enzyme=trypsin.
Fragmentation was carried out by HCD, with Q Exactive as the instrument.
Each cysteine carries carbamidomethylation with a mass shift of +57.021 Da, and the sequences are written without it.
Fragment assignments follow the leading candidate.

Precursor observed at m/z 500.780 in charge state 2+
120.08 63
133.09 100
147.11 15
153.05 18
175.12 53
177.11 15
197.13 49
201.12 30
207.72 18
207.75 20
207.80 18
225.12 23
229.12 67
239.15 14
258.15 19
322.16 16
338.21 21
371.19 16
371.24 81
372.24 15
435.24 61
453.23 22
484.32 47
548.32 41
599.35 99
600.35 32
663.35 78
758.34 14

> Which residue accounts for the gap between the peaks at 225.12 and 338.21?
Spacing 113.09 -> leucine or isoleucine (L/I), residue mass 113.08.

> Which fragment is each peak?
175.12: y1 | 322.16: y2 | 435.24: y3 | 548.32: y4 | 663.35: y5 | 225.12: b2 | 338.21: b3 | 453.23: b4 | 258.15: y2-64 | 371.24: y3-64 | 484.32: y4-64 | 599.35: y5-64 | 197.13: a2

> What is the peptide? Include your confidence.
[Gln->pyro-Glu]-QIIDILM[Oxidation]R (confidence 99%)